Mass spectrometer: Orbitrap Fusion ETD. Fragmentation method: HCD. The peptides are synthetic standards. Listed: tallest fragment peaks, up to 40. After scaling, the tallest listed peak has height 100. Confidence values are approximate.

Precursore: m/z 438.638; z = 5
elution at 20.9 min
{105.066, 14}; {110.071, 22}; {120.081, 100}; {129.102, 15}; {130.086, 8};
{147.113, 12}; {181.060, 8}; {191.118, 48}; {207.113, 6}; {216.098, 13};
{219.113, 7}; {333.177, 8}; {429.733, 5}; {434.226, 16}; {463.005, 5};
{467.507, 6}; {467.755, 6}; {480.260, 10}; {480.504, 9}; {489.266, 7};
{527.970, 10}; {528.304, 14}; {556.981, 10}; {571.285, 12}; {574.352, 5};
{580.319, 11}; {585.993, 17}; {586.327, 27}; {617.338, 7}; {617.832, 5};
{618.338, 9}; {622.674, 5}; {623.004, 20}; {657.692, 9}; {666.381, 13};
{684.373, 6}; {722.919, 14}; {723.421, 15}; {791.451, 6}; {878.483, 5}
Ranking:
#1 AFSQSSHLLRHQIIHTGEK: 0.99
PTMs: none
Theoretical neutral mass: 2188.1501 Da
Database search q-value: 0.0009
Neutral mass: 2188.154 Da
Order taken from the database: A1-F2, S3-S5, L9-I13, G17-E18
Peak annotations: 110.071 -> imm H; 120.081 -> imm F; 129.102 -> y1-18; 130.086 -> y1-17; 147.113 -> y1; 191.118 -> a2; 216.098 -> SQ internal; 219.113 -> b2; 333.177 -> y3; 434.226 -> y4; 527.970 -> y13^3; 528.304 -> y13^3 isotope; 556.981 -> y14^3; 571.285 -> y5; 585.993 -> b15^3; 586.327 -> b15^3 isotope; 657.692 -> y17^3; 666.381 -> y11^2; 684.373 -> y6; 722.919 -> y12^2; 723.421 -> y12^2 isotope; 791.451 -> y13^2; 878.483 -> b15^2